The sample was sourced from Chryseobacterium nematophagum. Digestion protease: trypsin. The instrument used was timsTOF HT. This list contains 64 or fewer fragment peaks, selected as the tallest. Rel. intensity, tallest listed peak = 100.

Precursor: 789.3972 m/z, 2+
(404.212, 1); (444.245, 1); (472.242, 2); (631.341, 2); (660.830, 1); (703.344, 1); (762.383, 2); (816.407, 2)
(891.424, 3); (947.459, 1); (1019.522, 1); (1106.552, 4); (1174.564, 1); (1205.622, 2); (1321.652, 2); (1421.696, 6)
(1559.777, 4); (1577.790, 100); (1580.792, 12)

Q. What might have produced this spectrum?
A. GVTDVSKEMGGIQEK (confident)

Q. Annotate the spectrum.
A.
404.212: y3
631.341: y6
762.383: y7
891.424: y8
1019.522: y9
1106.552: y10
1205.622: y11
660.830: y12++
1421.696: y13
472.242: b5
816.407: b8
947.459: b9
444.245: a5
1577.790: precursor

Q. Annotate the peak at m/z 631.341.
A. That peak, m/z 631.341, is y6: the last 6 residues (GGIQEK), charge 1+.

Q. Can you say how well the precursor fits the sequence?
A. theoretical_mz=789.3956; error=+2.0 ppm.